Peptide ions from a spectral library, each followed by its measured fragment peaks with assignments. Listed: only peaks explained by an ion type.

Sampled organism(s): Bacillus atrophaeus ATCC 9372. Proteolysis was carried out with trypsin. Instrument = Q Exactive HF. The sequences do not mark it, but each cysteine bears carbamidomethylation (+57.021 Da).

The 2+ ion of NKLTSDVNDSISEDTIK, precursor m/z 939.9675
147.11   20 "y1"
226.12   35 "b2-NH3"
243.14   56 "b2"
338.22   48 "b3-H2O"
356.23   43 "b3"
476.26   20 "y4"
692.34   43 "y6"
892.45   25 "y8"
931.45   39 "precursor-NH3++"
931.95   49 "precursor-NH3++ iso1"
1121.52   30 "y10"
1422.64   33 "y13"
1423.64   36 "y13 iso1"
1523.70   100 "y14"
1636.77   56 "y15"
Match confidence: almost certain

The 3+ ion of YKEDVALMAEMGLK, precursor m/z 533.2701
129.10   94 "y1-H2O"
130.09   14 "y1-NH3"
136.08   24 "immonium Y"
147.11   24 "y1"
286.14   21 "int. DVA"
317.22   22 "y3"
344.14   28 "int. EDV"
448.26   34 "y4"
536.24   15 "b4"
577.30   33 "y5"
635.30   18 "b5"
648.34   100 "y6"
706.34   49 "b6"
779.38   70 "y7"
819.42   32 "b7"
892.46   21 "y8"
Match confidence: almost certain

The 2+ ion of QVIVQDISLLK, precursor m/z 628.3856
129.10   45 "y1-H2O"
147.11   30 "y1"
200.14   86 "a2"
210.12   24 "b2-H2O"
228.13   100 "b2"
324.19   25 "b3-NH3"
341.22   26 "b3"
460.31   24 "y4"
619.38   46 "precursor-H2O++"
688.42   31 "y6"
816.49   42 "y7"
915.55   69 "y8"
1028.64   63 "y9"
Match confidence: almost certain